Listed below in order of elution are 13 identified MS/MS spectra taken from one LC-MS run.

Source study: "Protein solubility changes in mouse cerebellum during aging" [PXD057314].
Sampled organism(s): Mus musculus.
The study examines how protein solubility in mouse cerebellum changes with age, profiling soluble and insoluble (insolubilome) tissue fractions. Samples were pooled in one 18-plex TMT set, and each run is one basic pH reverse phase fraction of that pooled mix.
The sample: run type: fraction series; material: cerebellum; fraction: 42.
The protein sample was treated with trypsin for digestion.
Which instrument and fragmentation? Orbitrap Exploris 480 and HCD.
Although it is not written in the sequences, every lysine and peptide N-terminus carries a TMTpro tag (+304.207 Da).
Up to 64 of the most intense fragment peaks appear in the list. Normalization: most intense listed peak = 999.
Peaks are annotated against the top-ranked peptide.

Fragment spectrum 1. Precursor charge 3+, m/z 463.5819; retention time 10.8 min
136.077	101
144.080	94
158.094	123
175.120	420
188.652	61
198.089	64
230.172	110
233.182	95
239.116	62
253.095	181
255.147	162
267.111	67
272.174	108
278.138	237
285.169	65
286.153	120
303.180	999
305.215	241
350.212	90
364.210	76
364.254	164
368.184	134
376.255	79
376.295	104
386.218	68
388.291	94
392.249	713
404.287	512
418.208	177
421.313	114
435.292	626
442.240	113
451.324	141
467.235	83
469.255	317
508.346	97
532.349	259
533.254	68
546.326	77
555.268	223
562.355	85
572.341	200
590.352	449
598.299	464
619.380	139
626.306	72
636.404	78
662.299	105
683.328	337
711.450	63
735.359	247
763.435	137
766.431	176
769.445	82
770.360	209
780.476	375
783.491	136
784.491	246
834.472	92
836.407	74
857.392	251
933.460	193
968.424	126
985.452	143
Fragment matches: 175.120 [y1], 303.180 [y2], 418.208 [y3], 555.268 [y4], 278.138 [y4²⁺], 626.306 [y5], 683.328 [y6], 770.360 [y7], 857.392 [y8], 985.452 [y9], 404.287 [b1], 532.349 [b2], 619.380 [b3], 763.435 [b5], 834.472 [b6], 158.094 [y1-NH3], 285.169 [y2-H2O], 286.153 [y2-NH3], 968.424 [y9-NH3], 376.295 [a1], 305.215 [intact tag]
Call: VQSSGAHDQR [99%]
Precursor mass error: +7.9 ppm
Share of listed intensity explained: 41%

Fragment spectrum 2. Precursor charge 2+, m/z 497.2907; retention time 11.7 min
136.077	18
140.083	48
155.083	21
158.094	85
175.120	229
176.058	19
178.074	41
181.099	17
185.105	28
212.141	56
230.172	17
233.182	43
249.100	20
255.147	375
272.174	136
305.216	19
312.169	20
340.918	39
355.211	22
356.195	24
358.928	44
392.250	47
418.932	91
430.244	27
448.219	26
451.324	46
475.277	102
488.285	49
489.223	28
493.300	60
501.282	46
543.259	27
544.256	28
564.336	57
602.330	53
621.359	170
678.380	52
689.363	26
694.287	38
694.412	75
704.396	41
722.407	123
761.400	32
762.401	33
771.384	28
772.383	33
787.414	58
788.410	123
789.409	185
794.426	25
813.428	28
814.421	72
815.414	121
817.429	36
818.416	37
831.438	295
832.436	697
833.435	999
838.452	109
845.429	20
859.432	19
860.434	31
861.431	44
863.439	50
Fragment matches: 175.120 [y1], 272.174 [y2], 430.244 [y4], 501.282 [y5], 602.330 [y6], 392.250 [b1], 493.300 [b2], 564.336 [b3], 621.359 [b4], 722.407 [b5], 158.094 [y1-NH3], 255.147 [y2-NH3], 355.211 [y3-H2O], 356.195 [y3-NH3], 704.396 [b5-H2O], 694.412 [a5], 488.285 [prec-H2O²⁺], 305.216 [intact tag]
Call: STAGTPR [99%]
Precursor mass error: +9.3 ppm
Share of listed intensity explained: 29%

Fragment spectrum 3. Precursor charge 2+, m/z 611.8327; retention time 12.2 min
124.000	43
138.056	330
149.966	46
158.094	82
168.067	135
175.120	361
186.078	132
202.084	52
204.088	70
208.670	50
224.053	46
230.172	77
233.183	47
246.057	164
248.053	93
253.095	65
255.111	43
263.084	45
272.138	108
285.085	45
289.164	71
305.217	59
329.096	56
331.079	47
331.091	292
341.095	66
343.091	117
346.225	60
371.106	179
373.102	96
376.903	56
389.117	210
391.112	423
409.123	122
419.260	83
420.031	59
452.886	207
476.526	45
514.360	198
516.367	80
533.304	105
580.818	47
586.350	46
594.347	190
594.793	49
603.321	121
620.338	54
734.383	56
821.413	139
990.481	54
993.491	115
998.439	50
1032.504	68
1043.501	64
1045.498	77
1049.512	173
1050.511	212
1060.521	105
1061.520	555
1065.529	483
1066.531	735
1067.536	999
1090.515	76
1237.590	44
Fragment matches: 175.120 [y1], 289.164 [y2], 603.321 [y5], 419.260 [b1], 533.304 [b2], 620.338 [b3], 734.383 [b4], 821.413 [b5], 158.094 [y1-NH3], 272.138 [y2-NH3], 305.217 [intact tag]
Call: NNSNSLNR [90%]
Precursor mass error: +10.0 ppm
Share of listed intensity explained: 13%

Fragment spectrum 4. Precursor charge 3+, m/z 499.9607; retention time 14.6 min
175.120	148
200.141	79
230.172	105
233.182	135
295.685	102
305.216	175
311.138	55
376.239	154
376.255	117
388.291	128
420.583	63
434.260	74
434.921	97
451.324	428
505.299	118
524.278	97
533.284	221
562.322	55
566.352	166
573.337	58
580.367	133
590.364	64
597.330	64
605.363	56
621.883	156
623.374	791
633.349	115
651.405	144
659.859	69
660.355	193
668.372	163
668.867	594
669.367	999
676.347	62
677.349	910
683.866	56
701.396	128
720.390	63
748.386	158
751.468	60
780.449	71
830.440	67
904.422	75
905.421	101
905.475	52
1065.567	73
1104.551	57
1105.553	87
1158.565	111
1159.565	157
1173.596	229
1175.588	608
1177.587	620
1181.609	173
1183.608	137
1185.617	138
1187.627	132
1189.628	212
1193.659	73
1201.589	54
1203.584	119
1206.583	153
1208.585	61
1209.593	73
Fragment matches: 451.324 [y1], 580.367 [y2], 651.405 [y3], 780.449 [y4], 434.260 [b1], 590.364 [b2], 295.685 [b2²⁺], 524.278 [b6²⁺], 573.337 [b2-NH3], 701.396 [b3-NH3], 830.440 [b4-NH3], 305.216 [intact tag]
Call: ERQEAEK [90%]
Precursor mass error: +10.6 ppm
Share of listed intensity explained: 14%

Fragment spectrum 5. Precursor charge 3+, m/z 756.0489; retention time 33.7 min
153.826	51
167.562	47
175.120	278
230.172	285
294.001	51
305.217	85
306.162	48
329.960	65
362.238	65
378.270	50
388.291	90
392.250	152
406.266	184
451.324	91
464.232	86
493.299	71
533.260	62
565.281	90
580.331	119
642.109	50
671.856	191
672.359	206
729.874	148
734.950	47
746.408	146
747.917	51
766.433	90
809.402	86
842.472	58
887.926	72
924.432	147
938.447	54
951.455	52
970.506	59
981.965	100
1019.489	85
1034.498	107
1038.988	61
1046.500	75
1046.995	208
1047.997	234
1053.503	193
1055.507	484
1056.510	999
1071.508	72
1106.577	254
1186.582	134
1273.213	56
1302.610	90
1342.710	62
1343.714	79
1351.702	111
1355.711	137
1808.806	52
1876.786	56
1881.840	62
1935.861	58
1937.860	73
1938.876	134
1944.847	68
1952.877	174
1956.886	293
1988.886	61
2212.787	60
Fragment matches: 175.120 [y1], 306.162 [y2], 464.232 [y4], 565.281 [y5], 1342.710 [y9], 671.856 [y9²⁺], 392.250 [b1], 493.299 [b2], 580.331 [b3], 809.402 [b5], 924.432 [b6], 305.217 [intact tag], 672.359 [y9²⁺ M+1], 1343.714 [y9 M+1]
Call: STSNDDSEEKTASMR [99%]
Precursor mass error: +9.2 ppm
Share of listed intensity explained: 21%

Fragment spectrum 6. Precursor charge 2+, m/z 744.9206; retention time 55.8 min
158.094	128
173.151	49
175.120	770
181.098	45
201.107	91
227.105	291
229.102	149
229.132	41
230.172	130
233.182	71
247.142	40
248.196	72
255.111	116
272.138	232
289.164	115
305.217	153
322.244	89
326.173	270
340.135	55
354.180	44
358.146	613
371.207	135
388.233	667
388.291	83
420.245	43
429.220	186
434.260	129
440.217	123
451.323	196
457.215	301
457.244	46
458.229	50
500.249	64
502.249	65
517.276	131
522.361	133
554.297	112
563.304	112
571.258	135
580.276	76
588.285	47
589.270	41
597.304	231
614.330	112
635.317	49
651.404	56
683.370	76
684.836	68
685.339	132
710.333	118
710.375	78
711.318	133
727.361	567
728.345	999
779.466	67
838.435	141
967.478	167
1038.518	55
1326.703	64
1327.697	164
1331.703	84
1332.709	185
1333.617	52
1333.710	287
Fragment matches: 451.323 [y1], 522.361 [y2], 651.404 [y3], 779.466 [y4], 434.260 [b1], 563.304 [b2], 710.375 [b3], 838.435 [b4], 967.478 [b5], 1038.518 [b6], 305.217 [intact tag]
Call: EEFQEAK [90%]
Precursor mass error: +10.0 ppm
Share of listed intensity explained: 12%

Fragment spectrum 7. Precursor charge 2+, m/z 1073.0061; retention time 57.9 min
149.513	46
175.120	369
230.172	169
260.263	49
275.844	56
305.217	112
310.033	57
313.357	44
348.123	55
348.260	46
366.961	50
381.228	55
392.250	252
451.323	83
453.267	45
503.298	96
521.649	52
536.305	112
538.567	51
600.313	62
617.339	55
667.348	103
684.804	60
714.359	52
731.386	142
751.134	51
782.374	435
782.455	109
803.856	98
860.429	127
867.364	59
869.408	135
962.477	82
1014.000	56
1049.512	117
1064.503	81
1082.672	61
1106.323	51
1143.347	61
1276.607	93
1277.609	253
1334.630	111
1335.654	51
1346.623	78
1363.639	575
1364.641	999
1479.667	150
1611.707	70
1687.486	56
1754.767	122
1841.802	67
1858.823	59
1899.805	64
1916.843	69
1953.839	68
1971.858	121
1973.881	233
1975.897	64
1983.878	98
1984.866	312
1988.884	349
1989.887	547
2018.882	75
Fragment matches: 175.120 [y1], 503.298 [y4], 617.339 [y5], 731.386 [y6], 860.429 [y7], 1276.607 [y11], 1363.639 [y12], 392.250 [b1], 536.305 [b3], 667.348 [b4], 782.374 [b5], 869.408 [b6], 600.313 [y5-NH3], 714.359 [y6-NH3], 1346.623 [y12-NH3], 1064.503 [prec-NH3²⁺], 305.217 [intact tag]
Call: SGSMDSPMSTENNSQLR [99%]
Precursor mass error: +8.3 ppm
Share of listed intensity explained: 34%

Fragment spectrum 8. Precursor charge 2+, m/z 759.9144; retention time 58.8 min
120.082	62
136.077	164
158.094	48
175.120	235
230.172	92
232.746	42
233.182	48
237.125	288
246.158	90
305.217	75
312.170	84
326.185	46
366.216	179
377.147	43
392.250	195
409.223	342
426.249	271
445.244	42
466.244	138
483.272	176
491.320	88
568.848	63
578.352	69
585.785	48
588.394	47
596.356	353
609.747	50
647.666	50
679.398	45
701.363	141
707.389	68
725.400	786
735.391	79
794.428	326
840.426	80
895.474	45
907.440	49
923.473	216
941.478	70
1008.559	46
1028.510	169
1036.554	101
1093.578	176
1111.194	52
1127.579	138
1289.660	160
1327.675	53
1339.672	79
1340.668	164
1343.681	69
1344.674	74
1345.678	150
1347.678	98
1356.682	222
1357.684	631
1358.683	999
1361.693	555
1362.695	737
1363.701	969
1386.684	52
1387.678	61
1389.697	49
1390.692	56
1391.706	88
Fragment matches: 175.120 [y1], 426.249 [y4], 483.272 [y5], 596.356 [y6], 725.400 [y7], 840.426 [y8], 941.478 [y9], 1028.510 [y10], 1127.579 [y11], 392.250 [b1], 491.320 [b2], 578.352 [b3], 679.398 [b4], 794.428 [b5], 923.473 [b6], 1036.554 [b7], 1093.578 [b8], 158.094 [y1-NH3], 312.170 [y3-NH3], 409.223 [y4-NH3], 466.244 [y5-NH3], 707.389 [y7-H2O], 895.474 [a6], 1008.559 [a7], 305.217 [intact tag]
Call: SVSTDELGPPGR [99%]
Precursor mass error: +8.7 ppm
Share of listed intensity explained: 38%

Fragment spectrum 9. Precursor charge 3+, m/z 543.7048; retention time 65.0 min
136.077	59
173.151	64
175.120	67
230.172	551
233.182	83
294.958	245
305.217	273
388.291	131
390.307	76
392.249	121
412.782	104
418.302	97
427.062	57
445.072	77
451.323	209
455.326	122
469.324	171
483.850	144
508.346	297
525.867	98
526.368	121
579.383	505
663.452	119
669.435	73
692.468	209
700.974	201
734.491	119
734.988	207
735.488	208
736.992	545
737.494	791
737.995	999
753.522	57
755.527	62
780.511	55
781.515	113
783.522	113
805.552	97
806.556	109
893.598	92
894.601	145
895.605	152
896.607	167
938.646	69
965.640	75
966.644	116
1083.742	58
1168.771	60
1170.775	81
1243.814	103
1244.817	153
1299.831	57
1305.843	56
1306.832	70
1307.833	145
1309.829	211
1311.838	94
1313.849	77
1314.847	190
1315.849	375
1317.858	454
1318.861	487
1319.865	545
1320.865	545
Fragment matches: 451.323 [y1], 508.346 [y2], 579.383 [y3], 692.468 [y4], 805.552 [y5], 392.249 [b1], 412.782 [b2²⁺], 469.324 [b3²⁺], 525.867 [b4²⁺], 305.217 [intact tag], 526.368 [b4²⁺ M+1]
Call: SKLIAGK [90%]
Precursor mass error: +7.3 ppm
Share of listed intensity explained: 18%

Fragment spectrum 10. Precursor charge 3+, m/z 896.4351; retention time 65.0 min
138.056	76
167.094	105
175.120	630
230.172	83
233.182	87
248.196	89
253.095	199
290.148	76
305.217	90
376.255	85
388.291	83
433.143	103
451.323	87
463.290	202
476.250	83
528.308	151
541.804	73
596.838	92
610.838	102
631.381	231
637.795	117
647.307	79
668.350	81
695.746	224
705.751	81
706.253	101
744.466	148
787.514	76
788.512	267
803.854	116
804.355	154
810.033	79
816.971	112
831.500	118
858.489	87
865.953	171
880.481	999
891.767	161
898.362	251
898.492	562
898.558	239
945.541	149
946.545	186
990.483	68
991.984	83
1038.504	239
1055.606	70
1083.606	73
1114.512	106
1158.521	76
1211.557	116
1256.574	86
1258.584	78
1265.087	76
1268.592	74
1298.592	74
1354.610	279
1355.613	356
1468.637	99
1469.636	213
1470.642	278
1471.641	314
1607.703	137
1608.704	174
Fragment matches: 175.120 [y1], 290.148 [y2], 1468.637 [y14], 376.255 [b1], 463.290 [b2], 631.381 [b4], 744.466 [b5], 945.541 [b8], 541.804 [b9²⁺], 990.483 [b18²⁺], 305.217 [intact tag]
Call: ASPALGSGHHDGSGDSLEMSSLDR [90%]
Precursor mass error: +9.6 ppm
Share of listed intensity explained: 18%

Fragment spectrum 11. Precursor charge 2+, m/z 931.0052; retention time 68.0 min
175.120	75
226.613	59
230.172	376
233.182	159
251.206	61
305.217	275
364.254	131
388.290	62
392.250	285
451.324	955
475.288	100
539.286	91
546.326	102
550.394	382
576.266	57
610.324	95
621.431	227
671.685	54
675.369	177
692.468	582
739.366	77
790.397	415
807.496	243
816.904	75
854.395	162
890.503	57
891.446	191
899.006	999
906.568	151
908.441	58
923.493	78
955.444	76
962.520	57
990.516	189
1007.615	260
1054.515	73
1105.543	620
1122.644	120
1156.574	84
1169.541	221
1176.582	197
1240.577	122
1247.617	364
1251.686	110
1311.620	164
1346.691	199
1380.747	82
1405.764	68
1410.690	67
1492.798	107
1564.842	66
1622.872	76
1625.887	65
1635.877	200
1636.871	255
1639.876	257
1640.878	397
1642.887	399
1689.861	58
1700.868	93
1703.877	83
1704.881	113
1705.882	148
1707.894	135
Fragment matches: 451.324 [y1], 550.394 [y2], 621.431 [y3], 692.468 [y4], 807.496 [y5], 906.568 [y6], 1007.615 [y7], 1122.644 [y8], 1251.686 [y9], 392.250 [b1], 539.286 [b2], 610.324 [b3], 739.366 [b4], 854.395 [b5], 955.444 [b6], 1054.515 [b7], 1169.541 [b8], 1240.577 [b9], 1311.620 [b10], 1410.690 [b11], 1405.764 [y11-CH4SO], 475.288 [b2-CH4SO], 546.326 [b3-CH4SO], 675.369 [b4-CH4SO], 790.397 [b5-CH4SO], 891.446 [b6-CH4SO], 990.516 [b7-CH4SO], 1105.543 [b8-CH4SO], 1176.582 [b9-CH4SO], 1247.617 [b10-CH4SO], 1346.691 [b11-CH4SO], 364.254 [a1], 899.006 [prec-CH4SO²⁺], 305.217 [intact tag]
Call: SM[Oxidation]AEDTVDAAVK [99%]
Precursor mass error: +8.7 ppm
Share of listed intensity explained: 69%

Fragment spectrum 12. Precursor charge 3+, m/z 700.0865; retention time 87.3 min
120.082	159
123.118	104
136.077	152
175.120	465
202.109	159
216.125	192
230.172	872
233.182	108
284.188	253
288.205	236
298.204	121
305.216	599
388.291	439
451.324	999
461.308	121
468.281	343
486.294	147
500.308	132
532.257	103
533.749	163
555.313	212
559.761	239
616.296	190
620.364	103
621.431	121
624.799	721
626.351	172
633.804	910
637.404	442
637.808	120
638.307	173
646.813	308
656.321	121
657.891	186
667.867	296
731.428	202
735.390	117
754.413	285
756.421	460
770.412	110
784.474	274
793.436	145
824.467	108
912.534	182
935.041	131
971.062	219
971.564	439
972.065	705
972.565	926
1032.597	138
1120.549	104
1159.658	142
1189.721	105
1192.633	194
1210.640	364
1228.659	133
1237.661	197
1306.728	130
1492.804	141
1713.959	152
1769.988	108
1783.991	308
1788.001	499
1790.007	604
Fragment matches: 451.324 [y1], 637.404 [y2], 784.474 [y3], 912.534 [y4], 468.281 [b1], 555.313 [b2], 626.351 [b3], 754.413 [b4], 657.891 [b6²⁺], 731.428 [b7²⁺], 824.467 [b8²⁺], 120.082 [imm(F)], 136.077 [imm(Y)], 305.216 [intact tag]
Call: YSAQKQFWK [99%]
Precursor mass error: +8.8 ppm
Share of listed intensity explained: 24%

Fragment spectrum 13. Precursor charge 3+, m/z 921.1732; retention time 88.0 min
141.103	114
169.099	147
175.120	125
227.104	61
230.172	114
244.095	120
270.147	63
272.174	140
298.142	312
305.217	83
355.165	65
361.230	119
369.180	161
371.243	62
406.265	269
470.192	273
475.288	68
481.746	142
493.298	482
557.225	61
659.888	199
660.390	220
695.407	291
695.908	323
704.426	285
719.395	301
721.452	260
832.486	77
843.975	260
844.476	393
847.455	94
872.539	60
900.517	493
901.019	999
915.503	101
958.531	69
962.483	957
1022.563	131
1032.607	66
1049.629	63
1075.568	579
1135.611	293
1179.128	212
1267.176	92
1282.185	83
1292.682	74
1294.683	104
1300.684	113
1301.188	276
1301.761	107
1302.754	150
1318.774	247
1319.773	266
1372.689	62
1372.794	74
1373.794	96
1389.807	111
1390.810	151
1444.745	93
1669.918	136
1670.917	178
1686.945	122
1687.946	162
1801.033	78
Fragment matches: 175.120 [y1], 272.174 [y2], 371.243 [y3], 721.452 [y6], 361.230 [y6²⁺], 1049.629 [y9], 1318.774 [y12], 659.888 [y12²⁺], 1389.807 [y13], 695.407 [y13²⁺], 1686.945 [y16], 843.975 [y16²⁺], 900.517 [y17²⁺], 406.265 [b1], 493.298 [b2], 719.395 [b4], 847.455 [b5], 962.483 [b6], 1075.568 [b7], 704.426 [y6-NH3], 832.486 [y7-NH3], 1032.607 [y9-NH3], 1669.918 [y16-NH3], 475.288 [b2-H2O], 915.503 [prec-NH3³⁺], 141.103 [internal PA-CO], 169.099 [internal PA], 227.104 [internal PE], 244.095 [internal QD], 270.147 [internal APT], 298.142 [internal PAE], 355.165 [internal PEQ], 369.180 [internal PAEA], 470.192 [internal PEQD], 305.217 [intact tag], 660.390 [y12²⁺ M+1], 695.908 [y13²⁺ M+1], 844.476 [y16²⁺ M+1], 901.019 [y17²⁺ M+1], 1319.773 [y12 M+1], 1390.810 [y13 M+1], 1670.917 [y16-NH3 M+1], 1687.946 [y16 M+1]
Call: TSPEQDLPAEAPTATVQPPRVPR [99%]
Precursor mass error: +8.9 ppm
Share of listed intensity explained: 80%